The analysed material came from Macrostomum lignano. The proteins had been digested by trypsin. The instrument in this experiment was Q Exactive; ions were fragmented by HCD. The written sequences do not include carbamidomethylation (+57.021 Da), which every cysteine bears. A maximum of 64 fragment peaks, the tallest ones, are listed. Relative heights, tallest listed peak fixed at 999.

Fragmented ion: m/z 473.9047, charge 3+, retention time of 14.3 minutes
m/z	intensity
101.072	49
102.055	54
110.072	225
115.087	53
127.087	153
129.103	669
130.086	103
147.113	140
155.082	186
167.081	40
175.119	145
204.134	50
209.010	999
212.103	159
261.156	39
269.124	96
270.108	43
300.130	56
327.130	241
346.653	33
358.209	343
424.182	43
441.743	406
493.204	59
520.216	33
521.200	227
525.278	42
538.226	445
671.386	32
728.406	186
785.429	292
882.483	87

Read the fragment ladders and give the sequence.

Neutral precursor mass: 1418.692 Da, from m/z 473.9047 at charge 3+.

y ions in order from the C-terminus, measured from water plus a proton (19.018):
y1 147.113: +128.095 = K
y2 204.134: +57.021 = G
y3 261.156: +57.022 = G
y4 358.209: +97.053 = P
y(n) 671.386: +313.177 = an unread stretch
y(n) 728.406: +57.020 = G
y(n) 785.429: +57.023 = G
y(n) 882.483: +97.054 = P
The gap from the last y ion to the whole peptide (MH+) is 537.22, which corresponds to an unread stretch

b series, N-terminal end first, starting from the mass of a proton (1.007):
b2 155.082: +154.075 = tentatively G + P, order unknown
b3 270.108: +115.026 = D
b4 327.130: +57.022 = G
b5 424.182: +97.052 = P
b6 538.226: +114.044 = N

These singly charged ions give only part of the sequence: (154.075 Da)DGPNPGG(313.177 Da)PGGK.

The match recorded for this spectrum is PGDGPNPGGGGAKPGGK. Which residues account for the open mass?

154.075: PG, 154.074 by calculation
313.177: GGAK, 313.175 by calculation
Whole peptide: calculated 1418.690 Da, measured 1418.692.

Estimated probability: 0.99
Annotation: y1-H2O at 129.103, b6 at 538.226, y11 2+ at 441.743, y4 at 358.209, y10 at 785.429, b4 at 327.130, b6-NH3 at 521.200, b2 at 155.082, y9 at 728.406, PN internal at 212.103, a2 at 127.087, y1 at 147.113, y1-NH3 at 130.086, GPN internal at 269.124, y11 at 882.483, y2 at 204.134, b5 at 424.182, b3 at 270.108, y3 at 261.156, b6-H2O at 520.216, y8 at 671.386